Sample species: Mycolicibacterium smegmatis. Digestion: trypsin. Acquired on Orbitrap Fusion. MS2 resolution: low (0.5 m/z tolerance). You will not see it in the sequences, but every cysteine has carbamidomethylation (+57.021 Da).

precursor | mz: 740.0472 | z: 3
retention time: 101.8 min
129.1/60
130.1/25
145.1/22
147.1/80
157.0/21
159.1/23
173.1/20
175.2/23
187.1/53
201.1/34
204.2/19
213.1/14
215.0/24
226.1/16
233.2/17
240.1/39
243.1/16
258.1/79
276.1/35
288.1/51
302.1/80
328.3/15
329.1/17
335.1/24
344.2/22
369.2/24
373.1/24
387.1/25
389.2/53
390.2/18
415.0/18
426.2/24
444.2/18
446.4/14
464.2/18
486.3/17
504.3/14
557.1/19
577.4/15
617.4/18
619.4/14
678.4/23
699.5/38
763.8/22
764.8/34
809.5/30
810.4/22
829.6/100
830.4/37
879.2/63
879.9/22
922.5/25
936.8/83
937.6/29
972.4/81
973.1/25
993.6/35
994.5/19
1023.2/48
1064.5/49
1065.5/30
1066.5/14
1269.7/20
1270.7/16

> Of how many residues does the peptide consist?
20 residues in total.

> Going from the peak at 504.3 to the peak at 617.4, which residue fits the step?
A gap of 113.1 fits leucine or isoleucine (L/I), residue mass 113.1.

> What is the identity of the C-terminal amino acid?
That is lysine (K).

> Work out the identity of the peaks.
829.6: y14++, 936.8: y16++, 972.4: y17++ or b18++, 147.1: y1, 258.1: b3-H2O or y2-H2O, 879.2: y15++, 129.1: y1-H2O, 389.2: y3, 699.5: y12++, 276.1: y2 or b3, 922.5: b9, 175.2: b2, 763.8: y13++, 157.0: b2-H2O, 557.1: y9++, 617.4: y5, 444.2: b5-H2O, 390.2: y3 13C, 486.3: y4-H2O, 329.1: b4-H2O, 504.3: y4

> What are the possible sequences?
SSTADVMETLARPLELDLEK
Confidence: 99%